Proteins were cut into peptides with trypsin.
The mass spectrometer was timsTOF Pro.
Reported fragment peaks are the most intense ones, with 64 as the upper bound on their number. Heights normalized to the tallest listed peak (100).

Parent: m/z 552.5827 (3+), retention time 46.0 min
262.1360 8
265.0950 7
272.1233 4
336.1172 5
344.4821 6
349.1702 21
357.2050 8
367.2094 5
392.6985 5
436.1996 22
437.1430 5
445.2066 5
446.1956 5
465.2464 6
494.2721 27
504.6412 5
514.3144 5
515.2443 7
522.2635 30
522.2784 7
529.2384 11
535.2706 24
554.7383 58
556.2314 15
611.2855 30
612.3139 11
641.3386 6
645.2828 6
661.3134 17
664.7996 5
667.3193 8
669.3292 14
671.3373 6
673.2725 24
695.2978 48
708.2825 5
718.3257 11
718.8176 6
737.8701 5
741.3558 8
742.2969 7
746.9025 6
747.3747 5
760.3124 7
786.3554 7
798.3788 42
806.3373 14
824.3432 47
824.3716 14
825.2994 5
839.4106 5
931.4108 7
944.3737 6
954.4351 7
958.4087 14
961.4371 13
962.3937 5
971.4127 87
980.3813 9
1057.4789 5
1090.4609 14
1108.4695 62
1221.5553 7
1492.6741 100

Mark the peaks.
262.1360  y2
349.1702  y3
436.1996  y4
535.2706  y5
695.2978  y6
824.3432  y7
971.4127  y8
1108.4695  y9
554.7383  y9^2
1221.5553  y10
611.2855  y10^2
718.3257  y12^2
1492.6741  y13
336.1172  b3
961.4371  b8
806.3373  y7-H2O
1090.4609  y9-H2O
667.3193  b6-H2O
645.2828  b11-H2O^2
272.1233  internal GDV
465.2464  internal DVIH

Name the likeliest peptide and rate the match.
YGDVIHFEC[+57.0215]VSSDK
Posterior probability: 99%

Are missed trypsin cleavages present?
No, none.